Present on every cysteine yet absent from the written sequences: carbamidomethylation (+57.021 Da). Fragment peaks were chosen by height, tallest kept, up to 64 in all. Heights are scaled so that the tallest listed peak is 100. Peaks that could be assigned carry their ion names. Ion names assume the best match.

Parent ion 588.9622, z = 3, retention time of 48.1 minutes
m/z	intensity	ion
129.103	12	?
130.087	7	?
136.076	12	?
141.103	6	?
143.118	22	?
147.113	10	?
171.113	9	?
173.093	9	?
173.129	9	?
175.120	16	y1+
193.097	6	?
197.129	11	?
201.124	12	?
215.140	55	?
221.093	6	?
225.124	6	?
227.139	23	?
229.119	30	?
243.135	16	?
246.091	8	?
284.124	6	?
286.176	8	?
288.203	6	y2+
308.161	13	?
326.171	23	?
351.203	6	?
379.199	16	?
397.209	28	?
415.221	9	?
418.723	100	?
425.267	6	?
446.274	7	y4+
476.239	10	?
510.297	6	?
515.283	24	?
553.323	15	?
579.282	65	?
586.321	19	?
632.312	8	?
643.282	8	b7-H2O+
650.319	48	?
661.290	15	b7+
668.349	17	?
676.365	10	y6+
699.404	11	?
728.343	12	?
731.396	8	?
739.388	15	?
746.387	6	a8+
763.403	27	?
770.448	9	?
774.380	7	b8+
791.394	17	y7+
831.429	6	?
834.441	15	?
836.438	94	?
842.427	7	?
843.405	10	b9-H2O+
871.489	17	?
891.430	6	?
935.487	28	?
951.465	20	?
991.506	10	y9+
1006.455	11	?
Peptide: RGSGDTSISIDTEASIR
Reliability: high, 90%
Also possible: nothing close
Modified residues: none
Chemical formula: C70H121N23O30
Calculated mass: 1763.8650 Da
Mass error: -0.1 ppm
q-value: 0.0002
Source protein: Leucine-rich repeat flightless-interacting protein 1 (LRRFIP1, Q32MZ4)
Position in protein: 118-134
Protein's organism: Homo sapiens
Residues whose order the peaks leave open: R1-S7, S9-I10, T12-E13, A14-S15
Looks chimeric with: EITALAPSTM(ox)K, charge 2, m/z 589.31; its peaks: y1+ 147.113, b2+ 243.135, b4+ 415.221, y5+ 579.282, y6+ 650.319, y7+ 763.403, y8+ 834.441, y9+ 935.487

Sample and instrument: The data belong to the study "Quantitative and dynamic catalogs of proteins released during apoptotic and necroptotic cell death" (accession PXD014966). This sample is of Homo sapiens origin. The sample: time: 3 h; method: label-free. Peptides were produced with trypsin as the protease. Which fragmentation method? HCD.